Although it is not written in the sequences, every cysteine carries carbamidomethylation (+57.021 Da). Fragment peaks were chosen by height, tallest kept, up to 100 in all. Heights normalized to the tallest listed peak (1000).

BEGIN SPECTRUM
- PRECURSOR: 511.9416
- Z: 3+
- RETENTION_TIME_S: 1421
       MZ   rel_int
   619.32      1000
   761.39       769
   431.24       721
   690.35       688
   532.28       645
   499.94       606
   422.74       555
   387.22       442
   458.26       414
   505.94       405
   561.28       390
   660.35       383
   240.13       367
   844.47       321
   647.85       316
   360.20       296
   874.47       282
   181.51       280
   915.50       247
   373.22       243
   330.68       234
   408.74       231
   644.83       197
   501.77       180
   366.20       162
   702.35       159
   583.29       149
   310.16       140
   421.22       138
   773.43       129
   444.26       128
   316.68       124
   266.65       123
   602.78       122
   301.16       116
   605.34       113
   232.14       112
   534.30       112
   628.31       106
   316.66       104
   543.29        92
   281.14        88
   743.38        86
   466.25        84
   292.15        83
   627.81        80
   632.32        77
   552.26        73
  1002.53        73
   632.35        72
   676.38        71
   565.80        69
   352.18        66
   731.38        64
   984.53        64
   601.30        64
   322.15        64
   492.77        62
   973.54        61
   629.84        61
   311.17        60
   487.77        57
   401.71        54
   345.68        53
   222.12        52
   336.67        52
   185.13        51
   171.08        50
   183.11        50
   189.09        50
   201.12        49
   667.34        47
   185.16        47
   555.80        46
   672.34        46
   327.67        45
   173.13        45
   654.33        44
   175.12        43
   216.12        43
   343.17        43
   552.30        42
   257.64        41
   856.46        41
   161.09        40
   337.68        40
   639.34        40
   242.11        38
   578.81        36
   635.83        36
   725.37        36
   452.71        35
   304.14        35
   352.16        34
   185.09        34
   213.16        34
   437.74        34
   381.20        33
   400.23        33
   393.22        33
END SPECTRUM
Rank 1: [Gln->pyro-Glu]-QKPSHVLAASTAQGR
Conf.: firm
PTMs: cyclisation to pyroglutamate on the N-terminus
Precursor error: -1.9 ppm
Share of listed intensity explained: 73%
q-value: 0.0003
Protein: Electron transfer flavoprotein subunit alpha (CHLRE_16g687950v5, A0A2K3CUK9)
Location: 114-128
Ion assignments:
175.12 y1
232.14 y2
360.20 y3
431.24 y4
216.12 y4^2+
532.28 y5
266.65 y5^2+
619.32 y6
310.16 y6^2+
690.35 y7
345.68 y7^2+
761.39 y8
381.20 y8^2+
874.47 y9
437.74 y9^2+
973.54 y10
555.80 y11^2+
647.85 y13^2+
240.13 b2
561.28 b5
281.14 b5^2+
660.35 b6
330.68 b6^2+
773.43 b7
387.22 b7^2+
844.47 b8
422.74 b8^2+
915.50 b9
458.26 b9^2+
1002.53 b10
501.77 b10^2+
552.30 b11^2+
343.17 y3-NH3
257.64 y5-H2O^2+
601.30 y6-H2O
301.16 y6-H2O^2+
672.34 y7-H2O
336.67 y7-H2O^2+
743.38 y8-H2O
856.46 y9-H2O
222.12 b2-H2O
984.53 b10-H2O
492.77 b10-H2O^2+
543.29 b11-H2O^2+
578.81 b12-H2O^2+
632.35 a6
505.94 p-H2O^3+
161.09 int. ST-CO
171.08 int. ST-H2O
185.09 int. PS
185.13 int. LA
185.16 int. VL-CO
189.09 int. ST
213.16 int. VL
304.14 int. PSH-H2O
322.15 int. PSH
421.22 int. PSHV
534.30 int. PSHVL
605.34 int. PSHVLA

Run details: Sample from Chlamydomonas reinhardtii. Deciliated cilia cross-linked in situ with 1 mM DSSO, acetone precipitated, reduced, alkylated, digested with trypsin/LysC, C18 desalted, fractionated by Superdex 30 size exclusion chromatography; Orbitrap Eclipse LC-MS with FAIMS at several compensation voltages. The sample: strain: CC-4422 (dhc1b-3, mt+); genotype: dhc1b-3 temperature-sensitive dynein-2 heavy chain mutant; material: cilia; treatment: 34 °C for 10 hours, in situ DSSO cross-linking; medium: Tris-acetate-phosphate (TAP); extract: DSSO cross-linked peptides, size exclusion chromatography fraction; fraction: SEC B12. For digestion, trypsin was used. MS/MS acquired on Orbitrap Eclipse.